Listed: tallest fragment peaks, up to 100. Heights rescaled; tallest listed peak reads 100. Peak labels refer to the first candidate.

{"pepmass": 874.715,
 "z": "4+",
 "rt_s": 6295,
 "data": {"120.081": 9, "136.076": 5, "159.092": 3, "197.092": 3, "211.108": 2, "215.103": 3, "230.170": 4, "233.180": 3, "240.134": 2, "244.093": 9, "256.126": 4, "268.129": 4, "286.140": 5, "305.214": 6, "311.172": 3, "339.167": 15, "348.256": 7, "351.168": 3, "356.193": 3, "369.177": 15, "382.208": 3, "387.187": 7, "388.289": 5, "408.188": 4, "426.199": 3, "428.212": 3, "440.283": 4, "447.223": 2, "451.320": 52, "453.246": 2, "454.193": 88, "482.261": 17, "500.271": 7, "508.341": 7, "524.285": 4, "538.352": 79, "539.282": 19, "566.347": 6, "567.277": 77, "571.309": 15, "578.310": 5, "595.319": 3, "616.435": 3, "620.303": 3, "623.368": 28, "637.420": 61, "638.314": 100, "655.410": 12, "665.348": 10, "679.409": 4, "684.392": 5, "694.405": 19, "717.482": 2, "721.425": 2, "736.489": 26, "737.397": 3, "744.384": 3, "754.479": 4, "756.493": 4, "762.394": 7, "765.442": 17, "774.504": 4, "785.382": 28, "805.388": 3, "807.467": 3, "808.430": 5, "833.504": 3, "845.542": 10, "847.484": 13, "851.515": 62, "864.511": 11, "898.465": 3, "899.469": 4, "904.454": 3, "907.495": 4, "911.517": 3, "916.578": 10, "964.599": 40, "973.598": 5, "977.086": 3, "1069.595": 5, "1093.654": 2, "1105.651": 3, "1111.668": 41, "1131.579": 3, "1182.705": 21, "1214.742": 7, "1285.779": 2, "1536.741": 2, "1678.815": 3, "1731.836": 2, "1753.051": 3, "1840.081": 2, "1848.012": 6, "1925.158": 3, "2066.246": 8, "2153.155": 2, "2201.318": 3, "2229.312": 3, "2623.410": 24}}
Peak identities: y1 +K[TMTpro] (451.32); y2 +D (566.35); y3 +G (623.37); y4 +A (694.41); y5 +A (765.44); y6 +V (864.51); y9 +AAV (1105.65); b2 +[Acetyl]-AT (215.10); b3 +A (286.14); b4 +T (387.19); b5 +I (500.27); b6 +A (571.31); b7 +L (684.39); b9 +QV (911.52); y6-NH3 (847.48); b2-H2O (197.09); b3-H2O (268.13); b4-H2O (369.18); b5-H2O (482.26); cleaved tag (305.21)
What it could be:
1. [Acetyl]-ATATIALQVNGQQGGGSEPAAAAAAAAAAVVAAGDK[TMTpro] (90%)
Elemental formula: C142[13C]7H248N42[15N]2O52
Calculated monoisotopic mass: 3494.8290 Da
Organism: Rattus norvegicus
Residues the ladder does not order: A1-T2, Q8-V9, N10-A27, A28-V30

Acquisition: Species of origin: Rattus norvegicus. Conditions of this sample: material: hippocampus; time: aged (70 weeks old at start); tmt mix: ethanol gavage and water gavage rats; fraction: 24. The protease here was trypsin. Analysis was carried out on Q Exactive HF.